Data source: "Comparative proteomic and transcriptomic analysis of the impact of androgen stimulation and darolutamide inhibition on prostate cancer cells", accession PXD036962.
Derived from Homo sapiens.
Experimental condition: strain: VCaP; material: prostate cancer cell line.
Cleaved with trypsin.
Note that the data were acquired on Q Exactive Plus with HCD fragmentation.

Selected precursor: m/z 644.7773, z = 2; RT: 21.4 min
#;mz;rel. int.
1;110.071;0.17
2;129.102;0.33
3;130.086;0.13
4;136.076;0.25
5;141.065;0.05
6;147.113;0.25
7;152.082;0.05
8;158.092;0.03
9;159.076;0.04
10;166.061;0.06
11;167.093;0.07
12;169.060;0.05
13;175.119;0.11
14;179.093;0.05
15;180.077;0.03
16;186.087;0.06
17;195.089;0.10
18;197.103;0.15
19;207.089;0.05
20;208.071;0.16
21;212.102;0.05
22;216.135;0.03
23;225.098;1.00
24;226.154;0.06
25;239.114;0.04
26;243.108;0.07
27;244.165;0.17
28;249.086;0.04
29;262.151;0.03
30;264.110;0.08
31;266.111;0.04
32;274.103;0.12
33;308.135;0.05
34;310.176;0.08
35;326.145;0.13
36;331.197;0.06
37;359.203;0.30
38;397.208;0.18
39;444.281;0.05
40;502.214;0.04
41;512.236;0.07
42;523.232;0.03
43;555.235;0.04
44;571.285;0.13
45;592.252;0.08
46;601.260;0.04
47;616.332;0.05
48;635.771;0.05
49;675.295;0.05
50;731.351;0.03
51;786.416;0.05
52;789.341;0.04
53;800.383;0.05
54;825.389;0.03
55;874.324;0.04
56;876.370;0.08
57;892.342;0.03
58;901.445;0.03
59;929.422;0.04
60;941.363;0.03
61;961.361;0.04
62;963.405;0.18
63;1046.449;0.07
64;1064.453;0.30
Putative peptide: SHTSSNYDSYK - almost certain, 99%
Modifications: none; Elemental formula: C54H77N15O22; Matched intensity: 61%; Bond coverage: 10 of 10; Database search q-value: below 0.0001; Protein: Cyclin-dependent kinase 12 (CDK12, Q9NYV4); Residues: 253-263; Taxon: Homo sapiens
Interpreted peaks: {"y1": 147.113, "y2": 310.176, "y3": 397.208, "y4": 512.236, "y5": 675.295, "y6": 789.341, "y7": 876.370, "y8": 963.405, "y9": 1064.453, "y10++": 601.260, "b2": 225.098, "b3": 326.145, "b8": 892.342, "y1-H2O": 129.102, "y1-NH3": 130.086, "y9-H2O": 1046.449, "y10-H2O++": 592.252, "b2-H2O": 207.089, "b3-H2O": 308.135, "b8-H2O": 874.324, "b9-H2O": 961.361, "a2": 197.103, "precursor-H2O++": 635.771, "HT internal": 239.114, "H immonium": 110.071, "Y immonium": 136.076}
Looks chimeric with: TGDLDSKPDPSR, charge 2, m/z 644.31; its peaks: b2 159.076, y1 175.119, y2 262.151, b3 274.103, y3 359.203, b5 502.214, y5 571.285, b9 929.422